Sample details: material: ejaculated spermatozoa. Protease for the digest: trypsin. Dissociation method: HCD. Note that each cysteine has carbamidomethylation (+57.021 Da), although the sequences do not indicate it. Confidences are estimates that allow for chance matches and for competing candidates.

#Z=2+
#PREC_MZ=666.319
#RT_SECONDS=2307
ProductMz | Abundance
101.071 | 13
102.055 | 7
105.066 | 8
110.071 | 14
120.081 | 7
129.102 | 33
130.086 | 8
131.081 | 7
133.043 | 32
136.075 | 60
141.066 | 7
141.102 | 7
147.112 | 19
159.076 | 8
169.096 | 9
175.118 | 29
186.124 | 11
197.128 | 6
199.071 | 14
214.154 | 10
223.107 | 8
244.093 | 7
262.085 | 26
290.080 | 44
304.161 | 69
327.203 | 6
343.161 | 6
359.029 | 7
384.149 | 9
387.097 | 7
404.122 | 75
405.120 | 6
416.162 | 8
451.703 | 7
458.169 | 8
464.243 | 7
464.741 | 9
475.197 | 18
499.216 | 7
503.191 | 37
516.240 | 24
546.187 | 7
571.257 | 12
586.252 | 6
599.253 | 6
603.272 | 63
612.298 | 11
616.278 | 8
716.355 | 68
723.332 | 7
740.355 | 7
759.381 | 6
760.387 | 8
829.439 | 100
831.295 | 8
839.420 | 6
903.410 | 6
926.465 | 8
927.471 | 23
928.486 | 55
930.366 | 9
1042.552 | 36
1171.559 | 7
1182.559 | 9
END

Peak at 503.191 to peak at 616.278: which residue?
Gap: 113.087 | Match: leucine or isoleucine (L/I) | Residue mass: 113.084

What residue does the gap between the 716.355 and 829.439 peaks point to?
The gap amounts to 113.084; the matching residue is leucine or isoleucine (L/I) at residue mass 113.084.

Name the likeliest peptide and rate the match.
  CENVLLSPDER, 99%

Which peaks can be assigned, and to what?
y7 829.439
b3 404.122
y2 304.161
y6 716.355
y5 603.272
b2 290.080
b4 503.191
y9 1042.552
a1 133.043
y1 175.118
a2 262.085
y4 516.240
a4 475.197
b5 616.278
b3-NH3 387.097
Imm-E 102.055
int EN 244.093
y4-NH3 499.216
int ENV 343.161
b5-NH3 599.253
int NVL 327.203

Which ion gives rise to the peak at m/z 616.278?
The peak at m/z 616.278 is the ion b5, which here means the first 5 residues (CENVL), charge 1+.